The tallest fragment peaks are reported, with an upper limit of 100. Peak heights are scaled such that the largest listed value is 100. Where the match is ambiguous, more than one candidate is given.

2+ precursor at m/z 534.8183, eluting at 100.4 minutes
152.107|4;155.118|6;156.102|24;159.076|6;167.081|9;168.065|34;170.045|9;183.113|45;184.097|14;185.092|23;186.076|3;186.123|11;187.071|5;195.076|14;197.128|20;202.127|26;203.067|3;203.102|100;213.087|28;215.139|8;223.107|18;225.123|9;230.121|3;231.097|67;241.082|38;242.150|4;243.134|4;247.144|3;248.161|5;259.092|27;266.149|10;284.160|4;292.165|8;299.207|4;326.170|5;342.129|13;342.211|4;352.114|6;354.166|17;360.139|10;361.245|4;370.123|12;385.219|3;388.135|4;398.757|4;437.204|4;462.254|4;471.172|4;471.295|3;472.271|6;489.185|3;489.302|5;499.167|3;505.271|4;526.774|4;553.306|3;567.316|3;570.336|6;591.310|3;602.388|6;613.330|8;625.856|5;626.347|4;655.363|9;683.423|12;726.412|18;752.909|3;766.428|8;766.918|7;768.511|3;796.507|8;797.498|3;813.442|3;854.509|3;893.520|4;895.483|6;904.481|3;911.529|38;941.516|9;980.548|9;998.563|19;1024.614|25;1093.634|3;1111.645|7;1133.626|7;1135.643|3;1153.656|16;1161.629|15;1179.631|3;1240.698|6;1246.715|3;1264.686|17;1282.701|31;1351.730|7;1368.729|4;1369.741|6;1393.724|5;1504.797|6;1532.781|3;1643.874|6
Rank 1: [Gln->pyro-Glu]-QIELIQLTK [90%]
Elemental formula: C49H85N11O15 | Theoretical neutral mass: 1067.6227 Da | Intensity explained: 7% | Backbone bonds with an ion: 6 of 8 | Measured neutral mass: 1067.622 Da
Matched peaks:
197.128,a2
225.123,b2
248.161,y2
326.170,a3
354.166,b3
361.245,y3
471.295,y4-H2O
472.271,y4-NH3
489.302,y4
602.388,y5

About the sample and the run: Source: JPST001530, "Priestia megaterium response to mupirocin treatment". Organism(s): Priestia megaterium NBRC 15308 = ATCC 14581. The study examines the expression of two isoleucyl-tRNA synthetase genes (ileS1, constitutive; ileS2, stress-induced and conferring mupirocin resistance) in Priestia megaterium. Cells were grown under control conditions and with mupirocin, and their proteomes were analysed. Experimental condition: strain: NBRC 15308 (ATCC 14581). Cleaved with trypsin. The spectra were recorded on Q Exactive.